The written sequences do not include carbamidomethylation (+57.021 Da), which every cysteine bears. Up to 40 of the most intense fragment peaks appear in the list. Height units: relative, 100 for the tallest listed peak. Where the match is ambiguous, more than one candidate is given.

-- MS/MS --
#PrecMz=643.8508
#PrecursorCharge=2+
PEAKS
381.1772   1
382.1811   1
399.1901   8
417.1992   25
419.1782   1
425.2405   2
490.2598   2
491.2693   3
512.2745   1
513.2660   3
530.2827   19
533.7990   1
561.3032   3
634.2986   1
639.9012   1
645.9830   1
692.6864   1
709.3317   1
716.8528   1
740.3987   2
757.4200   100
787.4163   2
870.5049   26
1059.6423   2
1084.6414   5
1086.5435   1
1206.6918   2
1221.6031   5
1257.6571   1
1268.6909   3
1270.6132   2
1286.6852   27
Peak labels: 490.26: y4 | 561.30: y5 | 757.42: y7 | 870.50: y8 | 1084.64: y9 | 417.20: b3 | 530.28: b4 | 740.40: y7-NH3 | 399.19: b3-H2O | 512.27: b4-H2O
Putative peptide: DSK[+86.0368]LPVAQSQK - 0.90
Modified residues: hydroxyisobutyrylation on K3 | Monoisotopic mass: 1285.6878 Da | Precursor mass error: -0.6 ppm | Intensity explained: 74% | Bond coverage: 5 of 10 | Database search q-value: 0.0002 | Protein match: MICOS complex subunit Mic60 (Immt, Q8CAQ8) | Position in protein: 120-130 | Measured neutral mass: 1285.687 Da | Order taken from the database: D1-S2, P5-V6, Q8-K11

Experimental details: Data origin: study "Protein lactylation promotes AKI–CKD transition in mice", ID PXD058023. Sample species: Mus musculus. Sample conditions: material: kidney. The sample was digested using trypsin. Data were collected on timsTOF Pro. Where isotope peaks gave a fragment's charge, it was converted to its singly charged m/z.